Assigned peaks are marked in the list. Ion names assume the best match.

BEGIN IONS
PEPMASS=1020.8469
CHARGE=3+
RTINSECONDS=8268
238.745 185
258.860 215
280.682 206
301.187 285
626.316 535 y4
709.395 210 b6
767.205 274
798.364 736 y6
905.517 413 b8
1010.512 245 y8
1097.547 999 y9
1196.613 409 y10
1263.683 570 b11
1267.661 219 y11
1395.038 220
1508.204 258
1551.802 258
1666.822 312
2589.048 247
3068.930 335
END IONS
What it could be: {"(-17.03)-QVLTQRPVTWATDADQAVSVIGDHQWR": "90%"}
Mods: cyclisation to pyroglutamate on the N-terminus | Cleavages seen: 9 of 26 | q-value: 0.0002 | Source protein: Galactocerebrosidase (GALC, A0A671XEL4) | Protein positions: 532-558 | Protein's organism: Sparus aurata

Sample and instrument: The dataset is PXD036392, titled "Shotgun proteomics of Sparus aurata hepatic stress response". The sample originates from Sparus aurata. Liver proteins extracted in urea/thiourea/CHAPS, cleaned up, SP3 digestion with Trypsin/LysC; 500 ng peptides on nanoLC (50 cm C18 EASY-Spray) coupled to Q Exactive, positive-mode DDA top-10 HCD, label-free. Cleavage enzyme: trypsin. The experiment used Q Exactive as its mass spectrometer.